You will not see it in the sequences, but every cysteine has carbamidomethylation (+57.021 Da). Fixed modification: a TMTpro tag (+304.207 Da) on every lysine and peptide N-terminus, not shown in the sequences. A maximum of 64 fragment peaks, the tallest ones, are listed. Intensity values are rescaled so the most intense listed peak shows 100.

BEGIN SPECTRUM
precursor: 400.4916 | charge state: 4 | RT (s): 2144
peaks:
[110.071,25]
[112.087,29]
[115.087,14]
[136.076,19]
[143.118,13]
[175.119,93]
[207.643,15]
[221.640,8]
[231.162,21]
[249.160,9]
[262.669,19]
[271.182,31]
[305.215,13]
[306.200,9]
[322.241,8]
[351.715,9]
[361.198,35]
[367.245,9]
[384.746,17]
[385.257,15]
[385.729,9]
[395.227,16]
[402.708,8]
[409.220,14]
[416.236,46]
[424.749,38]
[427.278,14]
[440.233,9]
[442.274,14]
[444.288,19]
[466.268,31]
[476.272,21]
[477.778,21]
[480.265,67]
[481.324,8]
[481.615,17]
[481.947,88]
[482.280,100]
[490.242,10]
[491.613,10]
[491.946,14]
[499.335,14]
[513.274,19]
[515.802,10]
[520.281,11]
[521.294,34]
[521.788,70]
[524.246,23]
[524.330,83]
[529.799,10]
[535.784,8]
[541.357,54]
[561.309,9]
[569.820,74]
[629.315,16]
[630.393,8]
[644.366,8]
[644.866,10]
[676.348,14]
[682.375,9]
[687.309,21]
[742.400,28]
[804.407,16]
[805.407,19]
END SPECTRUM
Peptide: RPSGEQVPIRR 0.99
Molecular formula: C62[13C]7H120N22[15N]2O19
Calculated monoisotopic mass: 1597.9337 Da
Precursor error: +2.2 ppm
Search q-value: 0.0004
Protein: Glutamyl aminopeptidase (Enpep, P16406)
Stretches of unproven order: P8-R10
Assignments:
ion	m/z
immonium R-NH3	112.087
y1	175.119
b1++	231.162
y4-NH3++	262.669
y4++	271.182
cleaved tag	305.215
b4++	351.715
int PIR	367.245
y6++	384.746
b5++	416.236
y3-NH3	427.278
y8++	477.778
b6++	480.265
y9++	521.294
y4-NH3	524.330
b7++	529.799
y4	541.357
y10-NH3++	561.309
y10++	569.820

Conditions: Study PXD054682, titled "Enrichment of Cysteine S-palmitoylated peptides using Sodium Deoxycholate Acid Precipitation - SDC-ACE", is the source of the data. Organisms in this study: Acyrthosiphon pisum and Mus musculus. Recorded for this sample: material: tissue membrane protein fraction (pooled TMT mix of six tissues); tmt channels: kidney, heart, brain, liver, brown adipose tissue, white adipose tissue (2 replicates each), tissue mixture; extract: SDC-ACE enriched de-palmitoylated peptides; method: TMTpro labelling, high pH RP fractionation, Orbitrap Exploris 480, HCD; fraction: high pH fraction 04. Digestion: trypsin. Peptides were fragmented with HCD.